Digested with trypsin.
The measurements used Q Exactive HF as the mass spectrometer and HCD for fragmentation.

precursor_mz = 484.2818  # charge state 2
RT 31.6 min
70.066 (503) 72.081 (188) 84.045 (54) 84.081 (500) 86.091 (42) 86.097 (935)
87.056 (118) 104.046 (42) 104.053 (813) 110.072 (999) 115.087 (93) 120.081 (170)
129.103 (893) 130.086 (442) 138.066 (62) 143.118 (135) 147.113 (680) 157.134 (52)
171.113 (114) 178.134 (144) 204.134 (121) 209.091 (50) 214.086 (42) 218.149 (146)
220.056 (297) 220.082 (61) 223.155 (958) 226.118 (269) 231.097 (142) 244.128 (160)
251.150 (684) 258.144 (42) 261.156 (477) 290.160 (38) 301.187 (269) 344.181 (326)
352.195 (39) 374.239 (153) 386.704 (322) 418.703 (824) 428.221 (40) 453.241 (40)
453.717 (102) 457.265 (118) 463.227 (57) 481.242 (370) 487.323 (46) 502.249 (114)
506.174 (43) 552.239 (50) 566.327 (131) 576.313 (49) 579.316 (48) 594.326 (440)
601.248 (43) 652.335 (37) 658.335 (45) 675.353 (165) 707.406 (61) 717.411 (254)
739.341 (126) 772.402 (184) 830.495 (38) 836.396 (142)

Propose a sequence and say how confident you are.
HITEIINK
Conf.: high
Alternative assignments: n/a

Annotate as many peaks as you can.
Imm-E-18 84.045, Imm-K-17 84.081, Imm-L/I 86.097, Imm-N 87.056, Imm-H 110.072, y1-18 129.103, y1-17 130.086, y1 147.113, a2 223.155, int TE 231.097, y2-17 244.128, b2 251.150, y2 261.156, int ITE 344.181, b3 352.195, y3 374.239, a4 453.241, int ITEI 457.265, b4-18 463.227, b4 481.242, y4 487.323, a5 566.327, b5-18 576.313, b5 594.326, b6 707.406, y6 717.411, y7 830.495